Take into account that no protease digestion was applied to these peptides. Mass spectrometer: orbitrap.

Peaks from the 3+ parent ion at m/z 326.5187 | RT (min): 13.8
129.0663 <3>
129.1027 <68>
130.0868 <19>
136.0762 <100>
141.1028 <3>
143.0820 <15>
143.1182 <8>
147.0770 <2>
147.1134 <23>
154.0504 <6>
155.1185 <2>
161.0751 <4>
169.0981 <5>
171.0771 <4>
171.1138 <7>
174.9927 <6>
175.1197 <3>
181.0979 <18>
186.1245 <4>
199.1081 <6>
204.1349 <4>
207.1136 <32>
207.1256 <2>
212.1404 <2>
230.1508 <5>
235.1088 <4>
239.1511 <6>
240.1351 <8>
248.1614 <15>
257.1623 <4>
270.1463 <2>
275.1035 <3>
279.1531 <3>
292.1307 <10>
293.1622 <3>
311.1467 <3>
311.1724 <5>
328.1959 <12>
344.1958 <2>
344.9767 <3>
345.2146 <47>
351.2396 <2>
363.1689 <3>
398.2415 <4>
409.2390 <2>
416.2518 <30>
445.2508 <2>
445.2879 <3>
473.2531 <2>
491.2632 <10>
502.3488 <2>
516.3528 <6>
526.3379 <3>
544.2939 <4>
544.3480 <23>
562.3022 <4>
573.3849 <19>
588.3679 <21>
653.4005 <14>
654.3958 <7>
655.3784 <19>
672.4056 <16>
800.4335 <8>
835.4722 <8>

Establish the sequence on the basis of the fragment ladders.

From precursor m/z 326.5187 and charge 3+, the neutral mass comes to 976.534 Da.

With water plus a proton (19.018) as the starting point, the y ladder from the C-terminus reads:
y1 147.1134: +128.0956 = K
y2 248.1614: +101.0480 = T
y3 345.2146: +97.0532 = P
y4 416.2518: +71.0372 = A
y5 544.3480: +128.0962 = K
y6 672.4056: +128.0576 = Q
y7 835.4722: +163.0666 = Y
Last y ion to whole peptide (MH+): 142.07 = possibly A + A

The b series goes from the N-terminus, and its starting value is a proton (1.007):
b2 143.0820: +142.0747 = possibly A + A
b ion 562.3022: +419.2202 = an unassigned stretch

Partial sequence: [gap 142.0747]YQKAPTK.

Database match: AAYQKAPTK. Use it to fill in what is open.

- AA: calculated 142.074, observed 142.0747
Calculated mass 976.534 Da; observed 976.534 Da.

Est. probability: 99%
Fragment ions: y1 at 147.1134 | y2 at 248.1614 | y3 at 345.2146 | y4 at 416.2518 | y5 at 544.3480 | y6 at 672.4056 | y7 at 835.4722 | b2 at 143.0820 | b5 at 562.3022 | y1-H2O at 129.1027 | y1-NH3 at 130.0868 | y2-H2O at 230.1508 | y4-H2O at 398.2415 | y5-H2O at 526.3379 | y6-H2O at 654.3958 | y6-NH3 at 655.3784 | y6-NH3^2 at 328.1959 | b5-H2O at 544.2939 | int AP-CO at 141.1028 | int AP at 169.0981 | int PT-CO at 171.1138 | int PT-H2O at 181.0979 | int PT at 199.1081 | int AY-CO at 207.1136 | int AY at 235.1088 | int QK at 257.1623 | int APT at 270.1463 | int YQ at 292.1307 | int AYQ at 363.1689 | int AYQK at 491.2632 | Imm-Y at 136.0762